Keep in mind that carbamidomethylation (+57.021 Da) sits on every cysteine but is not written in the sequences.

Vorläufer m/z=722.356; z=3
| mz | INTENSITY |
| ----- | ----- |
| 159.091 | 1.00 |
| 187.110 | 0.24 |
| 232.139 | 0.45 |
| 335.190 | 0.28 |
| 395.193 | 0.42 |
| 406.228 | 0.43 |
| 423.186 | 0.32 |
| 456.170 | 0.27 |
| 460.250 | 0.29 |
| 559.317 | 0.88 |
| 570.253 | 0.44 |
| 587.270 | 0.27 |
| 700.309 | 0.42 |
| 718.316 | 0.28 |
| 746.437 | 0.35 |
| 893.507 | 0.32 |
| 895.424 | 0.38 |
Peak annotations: y3 at 335.190 | y4 at 406.228 | y7 at 746.437 | y8 at 893.507 | b6 at 718.316 | b4-NH3 at 423.186 | b5-NH3 at 570.253 | b6-H2O at 700.309 | internal PEND at 456.170
Candidate: QPDVFMVPENDFNLLASTK, good
Formula: C97H149N23O31S
Theoretical neutral mass: 2164.0511 Da
Cleavages seen: 5 of 18
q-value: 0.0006
Protein match: Extracellular solute-binding protein (IGS65_008825, A0AAX1K1Z1)
Protein positions: 98-116
Measured neutral mass: 2164.046 Da
Stretches of unproven order: Q1-M6, V7-D11, N13-L15, S17-K19

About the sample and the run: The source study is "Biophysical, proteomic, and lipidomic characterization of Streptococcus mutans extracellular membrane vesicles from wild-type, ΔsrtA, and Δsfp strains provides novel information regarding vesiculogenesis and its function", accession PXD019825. In terms of species, the sample is from Streptococcus mutans serotype C. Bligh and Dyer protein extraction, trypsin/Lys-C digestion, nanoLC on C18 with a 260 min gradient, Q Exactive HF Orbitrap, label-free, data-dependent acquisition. Conditions of this sample: material: cytoplasmic membrane; medium: Terleckyj defined medium; genotype: sfp deletion. The digest was prepared with trypsin. Recorded on Q Exactive HF.